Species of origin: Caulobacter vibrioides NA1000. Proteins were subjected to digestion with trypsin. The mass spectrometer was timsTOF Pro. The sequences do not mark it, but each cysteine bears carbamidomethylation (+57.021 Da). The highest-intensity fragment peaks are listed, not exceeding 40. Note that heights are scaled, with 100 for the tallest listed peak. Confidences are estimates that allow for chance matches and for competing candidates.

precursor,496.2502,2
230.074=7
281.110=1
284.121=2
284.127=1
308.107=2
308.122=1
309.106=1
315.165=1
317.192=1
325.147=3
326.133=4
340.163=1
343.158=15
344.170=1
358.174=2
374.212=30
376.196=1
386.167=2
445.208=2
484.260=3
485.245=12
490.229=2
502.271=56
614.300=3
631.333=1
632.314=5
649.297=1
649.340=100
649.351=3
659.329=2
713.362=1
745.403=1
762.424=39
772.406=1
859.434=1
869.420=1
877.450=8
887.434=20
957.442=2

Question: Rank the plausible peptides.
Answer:
1. NDLFQGAAR (99%)

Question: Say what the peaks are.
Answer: 317.192 y3, 374.212 y4, 502.271 y5, 649.340 y6, 762.424 y7, 877.450 y8, 230.074 b2, 343.158 b3, 490.229 b4, 485.245 y5-NH3, 632.314 y6-NH3, 745.403 y7-NH3, 859.434 y8-H2O, 325.147 b3-H2O, 326.133 b3-NH3, 315.165 a3

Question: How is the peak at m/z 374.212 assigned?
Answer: You are looking at y4 at m/z 374.212, which corresponds to the last 4 residues (GAAR), charge 1+.